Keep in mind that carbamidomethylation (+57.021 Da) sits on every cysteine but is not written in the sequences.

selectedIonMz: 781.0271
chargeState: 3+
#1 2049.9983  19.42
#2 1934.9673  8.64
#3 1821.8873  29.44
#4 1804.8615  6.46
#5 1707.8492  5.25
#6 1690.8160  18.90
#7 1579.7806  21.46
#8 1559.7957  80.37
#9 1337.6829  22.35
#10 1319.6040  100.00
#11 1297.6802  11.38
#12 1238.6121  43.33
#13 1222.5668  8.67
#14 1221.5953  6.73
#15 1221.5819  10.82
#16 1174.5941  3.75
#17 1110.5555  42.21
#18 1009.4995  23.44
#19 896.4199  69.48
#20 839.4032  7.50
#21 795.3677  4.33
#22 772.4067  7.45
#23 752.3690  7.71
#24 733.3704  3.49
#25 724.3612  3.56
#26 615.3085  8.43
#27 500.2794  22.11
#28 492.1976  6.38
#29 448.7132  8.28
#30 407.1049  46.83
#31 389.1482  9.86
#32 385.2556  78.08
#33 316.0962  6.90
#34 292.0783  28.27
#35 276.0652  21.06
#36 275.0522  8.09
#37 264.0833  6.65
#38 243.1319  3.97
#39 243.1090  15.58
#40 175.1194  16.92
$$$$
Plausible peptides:
1. MCDLNQNQVQTIGSHDDPIR, very strong
Formula: C94H153N31O35S2
Precursor mass error: +0.3 ppm
Intensity explained: 71%
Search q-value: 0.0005
Order not shown by the fragments: M1-C2, P18-I19
Peak identities:
mz,ion
175.1194,y1
243.1090,int. NQ
264.0833,a2
276.0652,int. CD
292.0783,b2
385.2556,y3
389.1482,int. CDL
407.1049,b3
448.7132,y8^2
500.2794,y4
615.3085,y5
724.3612,y13-18^2
733.3704,y13^2
752.3690,y6
839.4032,y7
896.4199,y8
1009.4995,y9
1110.5555,y10
1221.5819,y11-17
1238.6121,y11
1337.6829,y12
1579.7806,y14
1690.8160,y15-17
1707.8492,y15
1804.8615,y16-17
1821.8873,y16
1934.9673,y17
2049.9983,y18

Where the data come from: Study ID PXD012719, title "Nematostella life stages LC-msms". The analysed material came from Nematostella vectensis. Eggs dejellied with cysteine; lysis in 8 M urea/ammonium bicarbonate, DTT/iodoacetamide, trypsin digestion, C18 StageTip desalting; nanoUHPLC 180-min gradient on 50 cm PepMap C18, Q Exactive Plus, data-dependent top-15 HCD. Cleaved with trypsin. The software merged each recognised isotope cluster into one peak at charge 1.